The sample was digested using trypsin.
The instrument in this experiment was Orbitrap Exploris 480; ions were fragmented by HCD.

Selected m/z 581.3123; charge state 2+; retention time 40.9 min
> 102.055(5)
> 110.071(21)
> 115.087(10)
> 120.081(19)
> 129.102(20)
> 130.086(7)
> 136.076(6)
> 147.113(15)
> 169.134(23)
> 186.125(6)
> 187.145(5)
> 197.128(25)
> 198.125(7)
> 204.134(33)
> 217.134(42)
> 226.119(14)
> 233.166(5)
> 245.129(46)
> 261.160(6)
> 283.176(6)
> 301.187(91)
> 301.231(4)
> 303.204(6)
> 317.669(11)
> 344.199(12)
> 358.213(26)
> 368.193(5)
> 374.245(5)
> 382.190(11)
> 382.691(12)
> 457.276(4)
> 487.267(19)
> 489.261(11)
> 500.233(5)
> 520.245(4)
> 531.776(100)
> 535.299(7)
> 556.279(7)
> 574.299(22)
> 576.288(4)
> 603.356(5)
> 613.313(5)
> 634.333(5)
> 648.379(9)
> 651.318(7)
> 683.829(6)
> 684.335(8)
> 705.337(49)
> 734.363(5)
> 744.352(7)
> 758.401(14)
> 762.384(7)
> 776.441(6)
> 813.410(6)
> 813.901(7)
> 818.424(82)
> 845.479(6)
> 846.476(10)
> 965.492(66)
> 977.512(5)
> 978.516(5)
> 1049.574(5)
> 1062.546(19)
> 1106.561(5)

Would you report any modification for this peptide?
No reportable modification.

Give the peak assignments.
120.081 Imm-F, 129.102 y1-H2O, 130.086 y1-NH3, 147.113 y1, 169.134 a2, 186.125 y2-H2O, 197.128 b2, 204.134 y2, 217.134 PF-CO internal, 233.166 FL-CO internal, 245.129 PF internal, 261.160 FL internal, 283.176 y3-H2O, 301.187 y3, 344.199 b3, 358.213 PFL internal, 487.267 y4, 531.776 y9^2, 574.299 y5, 576.288 PFLMS internal, 705.337 y6, 818.424 y7, 965.492 y8, 1062.546 y9

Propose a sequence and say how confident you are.
VPFLMSWPGK
Probability correct: 0.99